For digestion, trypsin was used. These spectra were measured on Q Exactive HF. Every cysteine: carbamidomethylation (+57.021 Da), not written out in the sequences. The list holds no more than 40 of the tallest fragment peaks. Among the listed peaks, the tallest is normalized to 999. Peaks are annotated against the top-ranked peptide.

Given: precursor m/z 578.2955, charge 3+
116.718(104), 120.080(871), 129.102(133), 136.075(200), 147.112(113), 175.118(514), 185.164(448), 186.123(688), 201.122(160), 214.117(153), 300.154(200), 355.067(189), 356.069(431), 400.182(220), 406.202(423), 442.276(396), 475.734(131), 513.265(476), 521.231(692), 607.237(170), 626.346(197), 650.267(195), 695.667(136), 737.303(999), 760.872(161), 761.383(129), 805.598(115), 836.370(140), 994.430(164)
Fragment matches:
mz,ion
175.118,y1+
406.202,y4+
521.231,y5+
650.267,y6+
737.303,y7+
836.370,y8+
994.430,y10+
214.117,b2+
400.182,b4+
513.265,b5+
626.346,b6+
186.123,a2+
201.122,internal-LS
300.154,internal-DAI
Candidate: NVDAIILSAVSEN(+0.98)GSSR, near certain, 99%
Calculated mass: 1731.8639 Da | Share of listed intensity explained: 58% | Cleavages seen: 11 of 16 | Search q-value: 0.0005 | Measured neutral mass: 1731.865 Da